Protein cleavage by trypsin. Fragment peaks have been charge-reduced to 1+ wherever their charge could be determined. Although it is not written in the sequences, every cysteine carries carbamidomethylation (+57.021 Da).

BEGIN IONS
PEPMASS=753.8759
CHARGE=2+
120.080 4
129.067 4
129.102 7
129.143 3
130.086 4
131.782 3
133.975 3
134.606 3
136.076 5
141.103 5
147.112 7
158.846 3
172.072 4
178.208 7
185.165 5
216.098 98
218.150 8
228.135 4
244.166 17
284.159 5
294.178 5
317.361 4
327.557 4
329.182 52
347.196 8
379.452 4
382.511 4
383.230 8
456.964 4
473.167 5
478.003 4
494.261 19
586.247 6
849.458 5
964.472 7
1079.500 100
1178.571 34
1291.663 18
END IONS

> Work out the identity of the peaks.
147.112 [y1+ +K], 218.150 [y2+ +A], 347.196 [y3+ +E], 494.261 [y4+ +F], 964.472 [y8+], 1079.500 [y9+ +D], 1178.571 [y10+ +V], 1291.663 [y11+ +L], 216.098 [b2+ +TN], 329.182 [b3+ +L], 129.102 [y1-H2O+], 130.086 [y1-NH3+], 228.135 [int(NL)], 120.080 [F immonium]

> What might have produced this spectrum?
TNLVDDQNLFEAK
Confidence: 0.99

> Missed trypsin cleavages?
Zero missed sites.